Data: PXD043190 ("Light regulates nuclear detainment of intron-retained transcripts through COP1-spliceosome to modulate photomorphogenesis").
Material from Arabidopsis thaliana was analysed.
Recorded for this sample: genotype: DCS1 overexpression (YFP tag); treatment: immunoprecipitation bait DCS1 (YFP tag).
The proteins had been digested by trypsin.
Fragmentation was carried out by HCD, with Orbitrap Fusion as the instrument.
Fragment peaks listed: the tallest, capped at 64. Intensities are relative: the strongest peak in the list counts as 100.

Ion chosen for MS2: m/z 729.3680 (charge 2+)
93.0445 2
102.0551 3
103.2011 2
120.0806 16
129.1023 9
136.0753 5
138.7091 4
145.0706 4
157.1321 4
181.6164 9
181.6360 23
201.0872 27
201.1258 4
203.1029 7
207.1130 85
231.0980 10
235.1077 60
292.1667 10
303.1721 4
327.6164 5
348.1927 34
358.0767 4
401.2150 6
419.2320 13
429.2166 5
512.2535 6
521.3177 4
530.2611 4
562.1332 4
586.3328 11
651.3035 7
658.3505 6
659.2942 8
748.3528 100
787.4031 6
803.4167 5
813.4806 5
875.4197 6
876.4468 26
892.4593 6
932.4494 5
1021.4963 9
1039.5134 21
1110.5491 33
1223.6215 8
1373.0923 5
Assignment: SFIAYKPPSFTEA - 99%
Modifications: none
Formula: C70H100N14O20
Calculated mass: 1456.7238 Da
Precursor mass error: -1.6 ppm
Termini: one end was not made by the enzyme
Order taken from the database: S1-F2, P8-A13
Peak labels: 651.3035 (y(6)), 748.3528 (y(7)), 876.4468 (y(8)), 1039.5134 (y(9)), 1110.5491 (y(10)), 1223.6215 (y(11)), 235.1077 (b(2)), 348.1927 (b(3)), 419.2320 (b(4)), 201.0872 (y(2)-H2O), 1021.4963 (y(9)-H2O), 401.2150 (b(4)-H2O), 207.1130 (a(2)), 203.1029 (int. TE-CO), 231.0980 (int. TE), 292.1667 (int. YK), 429.2166 (int. PPSF), 530.2611 (int. PPSFT), 102.0551 (Imm-E), 120.0806 (Imm-F), 136.0753 (Imm-Y)